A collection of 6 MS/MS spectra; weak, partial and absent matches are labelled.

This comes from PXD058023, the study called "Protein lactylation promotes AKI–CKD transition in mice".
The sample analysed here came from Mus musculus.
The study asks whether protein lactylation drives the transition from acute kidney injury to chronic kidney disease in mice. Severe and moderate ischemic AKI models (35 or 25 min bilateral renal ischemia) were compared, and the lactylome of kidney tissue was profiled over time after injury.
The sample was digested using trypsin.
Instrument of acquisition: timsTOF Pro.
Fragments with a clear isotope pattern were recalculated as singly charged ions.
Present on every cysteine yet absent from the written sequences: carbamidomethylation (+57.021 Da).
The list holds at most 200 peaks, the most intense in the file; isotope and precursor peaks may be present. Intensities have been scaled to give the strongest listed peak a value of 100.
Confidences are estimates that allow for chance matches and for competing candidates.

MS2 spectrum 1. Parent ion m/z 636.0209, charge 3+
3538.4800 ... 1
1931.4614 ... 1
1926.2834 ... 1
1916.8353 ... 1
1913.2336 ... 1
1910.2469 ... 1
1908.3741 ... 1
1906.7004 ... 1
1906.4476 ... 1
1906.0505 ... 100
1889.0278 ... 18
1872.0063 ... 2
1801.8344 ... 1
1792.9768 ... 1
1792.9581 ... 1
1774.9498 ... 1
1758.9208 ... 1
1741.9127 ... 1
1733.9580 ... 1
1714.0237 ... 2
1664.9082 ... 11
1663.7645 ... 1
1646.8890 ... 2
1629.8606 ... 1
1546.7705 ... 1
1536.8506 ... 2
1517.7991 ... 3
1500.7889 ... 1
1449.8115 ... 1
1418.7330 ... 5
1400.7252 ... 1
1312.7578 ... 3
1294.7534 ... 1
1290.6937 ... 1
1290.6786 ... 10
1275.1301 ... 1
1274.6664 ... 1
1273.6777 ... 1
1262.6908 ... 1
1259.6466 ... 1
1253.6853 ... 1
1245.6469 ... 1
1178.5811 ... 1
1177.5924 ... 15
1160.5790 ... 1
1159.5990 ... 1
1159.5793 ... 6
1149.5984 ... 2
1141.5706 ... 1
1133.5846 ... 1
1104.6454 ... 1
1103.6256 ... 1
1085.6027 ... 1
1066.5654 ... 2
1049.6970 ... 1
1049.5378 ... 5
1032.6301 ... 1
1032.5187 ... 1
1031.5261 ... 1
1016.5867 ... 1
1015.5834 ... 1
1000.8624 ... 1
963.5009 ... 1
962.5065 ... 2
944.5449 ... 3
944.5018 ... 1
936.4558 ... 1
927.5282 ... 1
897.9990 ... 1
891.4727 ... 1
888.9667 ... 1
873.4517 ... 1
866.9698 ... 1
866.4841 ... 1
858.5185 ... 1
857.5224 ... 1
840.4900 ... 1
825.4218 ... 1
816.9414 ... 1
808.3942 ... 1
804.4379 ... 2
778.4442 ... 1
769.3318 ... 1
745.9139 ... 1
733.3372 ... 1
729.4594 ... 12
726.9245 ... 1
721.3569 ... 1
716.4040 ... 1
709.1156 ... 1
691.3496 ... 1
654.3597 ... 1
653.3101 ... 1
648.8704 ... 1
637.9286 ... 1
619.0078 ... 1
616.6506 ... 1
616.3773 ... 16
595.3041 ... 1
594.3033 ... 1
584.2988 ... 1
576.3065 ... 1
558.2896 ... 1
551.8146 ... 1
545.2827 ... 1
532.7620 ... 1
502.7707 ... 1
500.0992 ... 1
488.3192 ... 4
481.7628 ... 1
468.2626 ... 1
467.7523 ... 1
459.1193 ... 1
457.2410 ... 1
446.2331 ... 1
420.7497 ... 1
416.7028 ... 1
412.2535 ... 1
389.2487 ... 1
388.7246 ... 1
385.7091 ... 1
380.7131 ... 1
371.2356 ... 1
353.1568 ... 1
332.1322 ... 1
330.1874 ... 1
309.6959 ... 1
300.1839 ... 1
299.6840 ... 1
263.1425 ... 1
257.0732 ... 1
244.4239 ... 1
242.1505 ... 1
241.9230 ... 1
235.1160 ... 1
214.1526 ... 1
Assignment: LQQSHPLSASQIQVK[+86.0368]R
Conf.: highly likely
Assignments: 389.25 [y2]; 488.32 [y3]; 616.38 [y4]; 729.46 [y5]; 857.52 [y6]; 944.54 [y7]; 1015.58 [y8]; 551.81 [y9^2+]; 1312.76 [y11]; 1449.81 [y12]; 1536.85 [y13]; 1664.91 [y14]; 1792.96 [y15]; 242.15 [b2]; 457.24 [b4]; 594.30 [b5]; 691.35 [b6]; 804.44 [b7]; 891.47 [b8]; 446.23 [b8^2+]; 962.51 [b9]; 481.76 [b9^2+]; 1049.54 [b10]; 1177.59 [b11]; 1290.68 [b12]; 1418.73 [b13]; 1517.80 [b14]; 866.48 [b15^2+]; 300.18 [y4-17^2+]; 840.49 [y6-17]; 420.75 [y6-17^2+]; 927.53 [y7-17]; 1085.60 [y9-17]; 1294.75 [y11-18]; 716.40 [y12-18^2+]; 1646.89 [y14-18]; 1774.95 [y15-18]; 873.45 [b8-18]; 944.50 [b9-18]; 1031.53 [b10-18]; 1159.58 [b11-18]; 1400.73 [b13-18]; 1500.79 [b14-17]; 214.15 [a2]; 1149.60 [a11]; 1262.69 [a12]; 1906.05 [prec]; 353.16 [QSH internal]; 858.52 [y6 iso1]; 1160.58 [b11-18 iso1]

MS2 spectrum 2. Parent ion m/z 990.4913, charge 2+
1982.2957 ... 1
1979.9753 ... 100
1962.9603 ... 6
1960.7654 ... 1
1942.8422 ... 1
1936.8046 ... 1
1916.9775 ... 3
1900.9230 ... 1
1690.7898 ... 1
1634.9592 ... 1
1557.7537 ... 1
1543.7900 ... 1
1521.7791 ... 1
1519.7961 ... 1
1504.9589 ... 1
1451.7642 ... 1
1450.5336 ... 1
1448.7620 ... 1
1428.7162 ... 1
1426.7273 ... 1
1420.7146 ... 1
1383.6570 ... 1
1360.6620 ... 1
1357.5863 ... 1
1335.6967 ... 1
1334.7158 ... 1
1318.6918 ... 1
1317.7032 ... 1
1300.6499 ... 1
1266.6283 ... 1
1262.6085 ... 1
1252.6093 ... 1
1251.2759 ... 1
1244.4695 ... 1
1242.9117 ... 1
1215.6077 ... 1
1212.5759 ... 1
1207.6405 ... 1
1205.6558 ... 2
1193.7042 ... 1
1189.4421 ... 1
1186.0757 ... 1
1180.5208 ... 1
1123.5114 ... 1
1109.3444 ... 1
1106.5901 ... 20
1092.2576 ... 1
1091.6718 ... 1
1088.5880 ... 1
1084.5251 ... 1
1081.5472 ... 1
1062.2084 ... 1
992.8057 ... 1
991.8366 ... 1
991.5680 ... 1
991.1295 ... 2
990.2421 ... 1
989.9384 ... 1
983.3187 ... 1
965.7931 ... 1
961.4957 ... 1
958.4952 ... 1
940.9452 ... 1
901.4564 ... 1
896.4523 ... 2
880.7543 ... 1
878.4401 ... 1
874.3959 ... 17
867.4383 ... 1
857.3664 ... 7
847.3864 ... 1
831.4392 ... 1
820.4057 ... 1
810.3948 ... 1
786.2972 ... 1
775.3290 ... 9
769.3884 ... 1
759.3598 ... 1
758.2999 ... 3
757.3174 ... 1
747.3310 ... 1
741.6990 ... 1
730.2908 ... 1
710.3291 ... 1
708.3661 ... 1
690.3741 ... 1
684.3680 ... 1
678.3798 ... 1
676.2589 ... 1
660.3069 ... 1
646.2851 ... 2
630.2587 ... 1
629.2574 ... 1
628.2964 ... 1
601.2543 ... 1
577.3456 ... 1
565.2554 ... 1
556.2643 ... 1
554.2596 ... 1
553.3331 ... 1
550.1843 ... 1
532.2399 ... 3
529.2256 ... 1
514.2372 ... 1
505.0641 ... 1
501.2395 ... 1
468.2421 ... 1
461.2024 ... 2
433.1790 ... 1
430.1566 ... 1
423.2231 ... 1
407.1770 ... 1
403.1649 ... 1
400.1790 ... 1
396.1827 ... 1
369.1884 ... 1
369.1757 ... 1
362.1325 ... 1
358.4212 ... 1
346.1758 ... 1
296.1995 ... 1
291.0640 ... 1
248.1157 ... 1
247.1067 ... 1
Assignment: VM[+15.9949]VDANEVPIQK[+86.0368]MFEK
Conf.: about even
Assignments: 423.22 [y3]; 554.26 [y4]; 896.45 [y6]; 1106.59 [y8]; 1205.66 [y9]; 867.44 [y14^2+]; 346.18 [b3]; 461.20 [b4]; 532.24 [b5]; 646.29 [b6]; 775.33 [b7]; 874.40 [b8]; 1084.53 [b10]; 1426.73 [b12]; 1557.75 [b13]; 878.44 [y6-18]; 1088.59 [y8-18]; 468.24 [b5-64]; 514.24 [b5-18]; 629.26 [b6-17]; 757.32 [b7-18]; 758.30 [b7-17]; 810.39 [b8-64]; 857.37 [b8-17]; 747.33 [a7]; 958.50 [prec-64^2+]; 1979.98 [prec]; 400.18 [VDAN internal]; 430.16 [DANE internal]; 553.33 [PIQK[+86.0368] internal]; 831.44 [PIQK[+86.0368]MF internal]

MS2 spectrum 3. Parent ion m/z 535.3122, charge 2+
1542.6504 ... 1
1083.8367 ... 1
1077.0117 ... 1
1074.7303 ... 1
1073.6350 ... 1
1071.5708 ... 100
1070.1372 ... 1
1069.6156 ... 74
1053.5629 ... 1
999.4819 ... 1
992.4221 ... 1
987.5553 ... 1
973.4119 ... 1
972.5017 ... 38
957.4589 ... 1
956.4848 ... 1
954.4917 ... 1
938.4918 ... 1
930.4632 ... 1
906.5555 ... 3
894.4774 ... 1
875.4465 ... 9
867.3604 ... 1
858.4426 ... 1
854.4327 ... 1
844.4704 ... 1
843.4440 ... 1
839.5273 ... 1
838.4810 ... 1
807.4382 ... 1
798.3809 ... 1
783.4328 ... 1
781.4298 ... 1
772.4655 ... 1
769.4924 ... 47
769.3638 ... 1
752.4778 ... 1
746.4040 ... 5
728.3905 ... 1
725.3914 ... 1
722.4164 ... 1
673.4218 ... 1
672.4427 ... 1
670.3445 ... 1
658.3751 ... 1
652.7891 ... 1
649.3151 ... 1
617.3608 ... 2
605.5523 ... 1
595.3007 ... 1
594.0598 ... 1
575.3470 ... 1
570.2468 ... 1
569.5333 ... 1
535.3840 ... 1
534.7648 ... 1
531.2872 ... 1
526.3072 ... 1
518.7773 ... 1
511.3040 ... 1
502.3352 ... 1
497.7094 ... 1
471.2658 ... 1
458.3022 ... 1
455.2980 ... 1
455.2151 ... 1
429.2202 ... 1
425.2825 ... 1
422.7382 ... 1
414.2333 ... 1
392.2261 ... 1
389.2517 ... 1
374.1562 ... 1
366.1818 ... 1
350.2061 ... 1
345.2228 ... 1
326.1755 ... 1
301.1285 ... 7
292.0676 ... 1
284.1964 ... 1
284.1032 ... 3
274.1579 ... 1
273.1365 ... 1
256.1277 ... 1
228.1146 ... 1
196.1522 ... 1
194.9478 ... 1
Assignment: YHPK[+86.0368]IIGR
Conf.: less likely
Assignments: 345.22 [y3]; 458.30 [y4]; 672.44 [y5]; 769.49 [y6]; 906.56 [y7]; 301.13 [b2]; 725.39 [b5]; 838.48 [b6]; 752.48 [y6-17]; 273.14 [a2]; 526.31 [prec-18^2+]; 1069.62 [prec]; 284.20 [IIG internal]

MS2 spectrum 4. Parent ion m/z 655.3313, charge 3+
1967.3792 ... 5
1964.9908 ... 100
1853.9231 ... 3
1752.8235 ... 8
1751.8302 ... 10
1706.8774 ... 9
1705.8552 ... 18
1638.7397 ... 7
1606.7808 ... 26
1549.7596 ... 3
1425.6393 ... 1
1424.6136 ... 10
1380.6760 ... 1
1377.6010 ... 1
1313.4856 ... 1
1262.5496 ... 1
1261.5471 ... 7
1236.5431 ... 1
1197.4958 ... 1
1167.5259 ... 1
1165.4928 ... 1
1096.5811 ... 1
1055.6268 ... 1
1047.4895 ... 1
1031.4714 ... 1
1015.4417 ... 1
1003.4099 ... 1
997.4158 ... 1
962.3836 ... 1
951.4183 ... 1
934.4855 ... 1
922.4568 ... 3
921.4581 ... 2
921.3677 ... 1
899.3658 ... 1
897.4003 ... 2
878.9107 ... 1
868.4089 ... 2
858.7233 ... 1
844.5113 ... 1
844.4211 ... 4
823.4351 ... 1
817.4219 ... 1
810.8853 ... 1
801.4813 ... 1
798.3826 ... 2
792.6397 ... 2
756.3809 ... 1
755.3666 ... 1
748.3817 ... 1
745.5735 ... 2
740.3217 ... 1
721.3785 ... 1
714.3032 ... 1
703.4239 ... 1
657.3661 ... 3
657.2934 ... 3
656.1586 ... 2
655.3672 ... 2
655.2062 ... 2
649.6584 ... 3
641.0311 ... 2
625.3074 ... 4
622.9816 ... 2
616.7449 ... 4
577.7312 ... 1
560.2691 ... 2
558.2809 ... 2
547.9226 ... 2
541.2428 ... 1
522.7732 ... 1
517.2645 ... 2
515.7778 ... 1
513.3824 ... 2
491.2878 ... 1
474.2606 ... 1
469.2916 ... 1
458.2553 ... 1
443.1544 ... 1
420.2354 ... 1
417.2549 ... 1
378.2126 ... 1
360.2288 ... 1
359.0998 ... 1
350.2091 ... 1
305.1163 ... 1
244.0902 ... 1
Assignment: VLLK[+86.0368]YTEYNEPHESR
Conf.: about even
Assignments: 625.31 [y5]; 1261.55 [y10]; 1424.61 [y11]; 1638.74 [y12]; 1751.83 [y13]; 649.66 [prec-17^3+]; 1262.55 [y10 iso1]; 1752.82 [y13 iso1]

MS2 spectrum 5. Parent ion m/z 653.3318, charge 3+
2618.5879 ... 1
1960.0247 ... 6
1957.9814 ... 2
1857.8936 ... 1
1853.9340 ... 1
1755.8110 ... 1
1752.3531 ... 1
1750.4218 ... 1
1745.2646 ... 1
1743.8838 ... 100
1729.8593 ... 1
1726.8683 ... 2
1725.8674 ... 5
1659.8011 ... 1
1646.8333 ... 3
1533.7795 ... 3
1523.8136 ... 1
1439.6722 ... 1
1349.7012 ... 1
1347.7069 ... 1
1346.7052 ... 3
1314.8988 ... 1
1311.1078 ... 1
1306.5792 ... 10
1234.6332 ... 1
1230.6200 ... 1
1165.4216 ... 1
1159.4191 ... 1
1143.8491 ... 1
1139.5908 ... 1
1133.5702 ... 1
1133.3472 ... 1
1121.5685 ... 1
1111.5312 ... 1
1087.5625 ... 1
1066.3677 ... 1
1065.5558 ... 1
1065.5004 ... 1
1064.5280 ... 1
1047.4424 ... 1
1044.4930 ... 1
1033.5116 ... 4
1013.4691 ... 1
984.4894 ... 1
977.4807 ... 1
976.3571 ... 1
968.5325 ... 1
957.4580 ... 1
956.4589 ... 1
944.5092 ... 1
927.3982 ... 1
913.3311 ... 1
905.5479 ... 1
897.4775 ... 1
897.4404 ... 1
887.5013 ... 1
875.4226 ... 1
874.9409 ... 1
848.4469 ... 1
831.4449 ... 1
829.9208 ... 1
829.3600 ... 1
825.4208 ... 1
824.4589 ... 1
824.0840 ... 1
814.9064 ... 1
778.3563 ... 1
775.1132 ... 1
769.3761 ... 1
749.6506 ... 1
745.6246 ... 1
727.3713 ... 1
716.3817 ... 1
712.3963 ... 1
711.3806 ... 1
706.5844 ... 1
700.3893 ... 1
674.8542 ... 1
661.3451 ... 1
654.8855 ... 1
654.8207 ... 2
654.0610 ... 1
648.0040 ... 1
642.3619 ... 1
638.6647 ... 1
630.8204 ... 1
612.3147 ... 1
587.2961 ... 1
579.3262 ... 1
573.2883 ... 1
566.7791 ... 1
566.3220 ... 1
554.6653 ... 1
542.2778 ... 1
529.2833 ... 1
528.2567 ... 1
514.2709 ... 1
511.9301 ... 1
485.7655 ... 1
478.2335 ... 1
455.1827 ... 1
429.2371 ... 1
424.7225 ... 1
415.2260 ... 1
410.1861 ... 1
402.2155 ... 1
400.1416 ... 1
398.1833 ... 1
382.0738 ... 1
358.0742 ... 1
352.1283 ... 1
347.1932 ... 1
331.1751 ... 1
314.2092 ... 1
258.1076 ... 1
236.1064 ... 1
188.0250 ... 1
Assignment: DVPNWK[+86.0368]VGESVFHTTR
Conf.: about even
Assignments: 514.27 [y4]; 661.35 [y5]; 331.18 [y5^2+]; 1033.51 [y9]; 1346.71 [y11]; 1646.83 [y13]; 1743.88 [y14]; 1111.53 [b9]; 415.23 [y7-18^2+]; 814.91 [y13-18^2+]; 1725.87 [y14-18]; 1957.98 [prec]; 314.21 [K[+86.0368]V internal]; 398.18 [PNW internal]; 612.31 [PNWK[+86.0368] internal]; 711.38 [PNWK[+86.0368]V internal]; 1347.71 [y11 iso1]; 1726.87 [y14-18 iso1]

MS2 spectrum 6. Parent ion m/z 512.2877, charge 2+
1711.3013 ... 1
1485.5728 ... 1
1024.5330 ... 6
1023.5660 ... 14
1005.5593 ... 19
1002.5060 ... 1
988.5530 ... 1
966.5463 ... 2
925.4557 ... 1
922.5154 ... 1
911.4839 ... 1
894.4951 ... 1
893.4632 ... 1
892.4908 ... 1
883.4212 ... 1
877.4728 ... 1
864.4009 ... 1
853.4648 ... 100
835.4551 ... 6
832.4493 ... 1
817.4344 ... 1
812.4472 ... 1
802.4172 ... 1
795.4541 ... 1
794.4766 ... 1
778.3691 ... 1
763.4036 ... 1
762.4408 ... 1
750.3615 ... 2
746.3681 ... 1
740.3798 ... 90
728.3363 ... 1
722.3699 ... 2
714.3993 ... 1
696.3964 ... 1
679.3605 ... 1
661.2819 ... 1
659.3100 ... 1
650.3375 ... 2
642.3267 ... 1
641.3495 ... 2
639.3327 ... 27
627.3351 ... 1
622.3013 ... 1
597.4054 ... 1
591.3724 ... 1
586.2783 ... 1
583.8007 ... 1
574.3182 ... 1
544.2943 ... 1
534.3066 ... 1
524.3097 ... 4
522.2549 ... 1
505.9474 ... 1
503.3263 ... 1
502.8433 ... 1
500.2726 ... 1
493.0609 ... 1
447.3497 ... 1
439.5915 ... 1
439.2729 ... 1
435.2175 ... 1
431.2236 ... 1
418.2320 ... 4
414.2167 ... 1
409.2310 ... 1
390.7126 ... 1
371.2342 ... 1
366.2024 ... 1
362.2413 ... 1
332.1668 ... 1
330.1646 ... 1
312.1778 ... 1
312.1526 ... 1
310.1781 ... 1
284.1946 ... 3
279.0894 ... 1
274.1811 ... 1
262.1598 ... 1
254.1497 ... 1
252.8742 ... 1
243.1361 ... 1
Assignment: GLLTDK[+86.0368]YK
Conf.: highly likely
Assignments: 310.18 [y2]; 524.31 [y3]; 639.33 [y4]; 740.38 [y5]; 853.46 [y6]; 966.55 [y7]; 284.19 [b3]; 500.27 [b5]; 714.40 [b6]; 877.47 [b7]; 622.30 [y4-17]; 722.37 [y5-18]; 835.46 [y6-18]; 418.23 [y6-18^2+]; 696.40 [b6-18]; 1023.57 [prec]; 330.16 [DK[+86.0368] internal]; 544.29 [LTDK[+86.0368] internal]